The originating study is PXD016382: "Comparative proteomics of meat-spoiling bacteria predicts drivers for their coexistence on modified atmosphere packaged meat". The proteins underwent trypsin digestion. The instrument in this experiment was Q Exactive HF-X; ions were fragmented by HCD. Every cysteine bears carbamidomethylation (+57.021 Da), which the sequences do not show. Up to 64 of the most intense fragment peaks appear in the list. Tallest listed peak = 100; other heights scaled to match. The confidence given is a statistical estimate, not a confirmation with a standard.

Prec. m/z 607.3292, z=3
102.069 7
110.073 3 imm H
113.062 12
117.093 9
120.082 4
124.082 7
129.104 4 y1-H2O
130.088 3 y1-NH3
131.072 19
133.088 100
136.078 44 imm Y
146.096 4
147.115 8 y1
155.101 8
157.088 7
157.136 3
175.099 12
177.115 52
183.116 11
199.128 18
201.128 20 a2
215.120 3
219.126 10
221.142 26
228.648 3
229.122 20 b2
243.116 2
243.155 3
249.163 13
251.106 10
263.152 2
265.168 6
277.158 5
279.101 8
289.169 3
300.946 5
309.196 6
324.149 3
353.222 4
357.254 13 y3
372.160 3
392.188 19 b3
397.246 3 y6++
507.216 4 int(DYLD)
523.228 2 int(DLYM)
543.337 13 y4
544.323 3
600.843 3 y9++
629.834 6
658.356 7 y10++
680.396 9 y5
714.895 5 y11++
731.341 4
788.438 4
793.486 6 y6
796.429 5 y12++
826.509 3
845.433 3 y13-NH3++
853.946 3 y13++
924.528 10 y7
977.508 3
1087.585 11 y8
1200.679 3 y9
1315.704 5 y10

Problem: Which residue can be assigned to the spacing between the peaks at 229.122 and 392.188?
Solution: Measured gap 163.066 versus residue mass 163.063: a match to tyrosine (Y).

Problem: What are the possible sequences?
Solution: LDYLDLYMIHWPIK
Est. probability: 99%

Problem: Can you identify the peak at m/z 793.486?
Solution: The peak at m/z 793.486 is y6: the last 6 residues (IHWPIK), charge 1+.

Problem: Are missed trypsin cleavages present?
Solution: There are none.